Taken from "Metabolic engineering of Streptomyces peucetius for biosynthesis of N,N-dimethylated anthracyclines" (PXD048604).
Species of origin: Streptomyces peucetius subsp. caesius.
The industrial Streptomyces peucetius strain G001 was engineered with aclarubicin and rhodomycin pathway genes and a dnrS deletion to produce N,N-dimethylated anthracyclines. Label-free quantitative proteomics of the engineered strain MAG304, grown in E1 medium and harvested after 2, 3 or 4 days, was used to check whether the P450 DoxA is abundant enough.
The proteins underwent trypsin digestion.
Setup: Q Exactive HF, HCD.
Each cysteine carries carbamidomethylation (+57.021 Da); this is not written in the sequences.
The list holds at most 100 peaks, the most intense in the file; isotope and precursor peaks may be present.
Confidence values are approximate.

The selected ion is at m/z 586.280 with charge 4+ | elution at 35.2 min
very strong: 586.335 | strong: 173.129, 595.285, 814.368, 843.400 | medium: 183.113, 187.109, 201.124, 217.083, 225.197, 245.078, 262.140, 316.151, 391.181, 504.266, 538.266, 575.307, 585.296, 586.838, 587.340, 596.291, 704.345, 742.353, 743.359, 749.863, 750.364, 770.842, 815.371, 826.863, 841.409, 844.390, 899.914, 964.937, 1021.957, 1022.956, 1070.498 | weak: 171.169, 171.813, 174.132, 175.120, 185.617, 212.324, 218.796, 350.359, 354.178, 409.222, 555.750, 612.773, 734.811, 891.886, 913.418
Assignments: 187.109 [b2], 262.140 [y2], 316.151 [int. SLD], 391.181 [y3], 504.266 [y4], 575.307 [y5], 704.345 [y6], 742.353 [b13-H2O(2+)], 749.863 [y12(2+)], 750.364 [y12(2+) iso1], 841.409 [y7], 899.914 [y15(2+)], 1021.957 [y17(2+)]
Candidates:
1. VSLDENADFRQPEHEALEDK (high)
Modified residues: none
Elemental formula: C99H152N28O38
Monoisotopic mass: 2341.0822 Da
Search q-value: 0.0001
Species: Streptomyces peucetius
Observed mass: 2341.091 Da
Stretches of unproven order: V1-S2, D4-E5, N6-D8, F9-E13, D19-K20